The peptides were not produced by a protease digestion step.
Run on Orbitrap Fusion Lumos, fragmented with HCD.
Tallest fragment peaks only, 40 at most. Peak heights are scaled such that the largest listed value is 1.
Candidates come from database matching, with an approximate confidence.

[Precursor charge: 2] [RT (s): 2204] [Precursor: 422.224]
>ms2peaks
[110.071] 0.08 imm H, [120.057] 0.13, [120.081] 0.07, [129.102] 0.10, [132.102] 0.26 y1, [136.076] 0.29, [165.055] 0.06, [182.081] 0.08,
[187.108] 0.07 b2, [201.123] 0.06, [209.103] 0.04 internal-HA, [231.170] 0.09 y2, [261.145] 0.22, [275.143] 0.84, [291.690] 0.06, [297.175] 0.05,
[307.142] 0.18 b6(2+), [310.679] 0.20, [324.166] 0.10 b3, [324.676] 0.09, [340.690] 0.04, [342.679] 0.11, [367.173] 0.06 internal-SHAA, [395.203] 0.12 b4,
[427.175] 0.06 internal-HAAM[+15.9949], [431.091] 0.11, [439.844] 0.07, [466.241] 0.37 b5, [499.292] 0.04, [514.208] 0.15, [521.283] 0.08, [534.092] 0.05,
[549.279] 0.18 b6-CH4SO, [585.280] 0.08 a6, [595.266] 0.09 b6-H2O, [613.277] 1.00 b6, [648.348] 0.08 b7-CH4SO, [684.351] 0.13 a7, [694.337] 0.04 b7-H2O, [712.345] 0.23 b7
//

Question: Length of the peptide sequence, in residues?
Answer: 8 residues.

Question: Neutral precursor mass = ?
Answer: 842.433 Da; that is (m/z − 1.00728) times 2.

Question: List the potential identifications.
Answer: VSHAAM[+15.9949]VI, near certain, 99%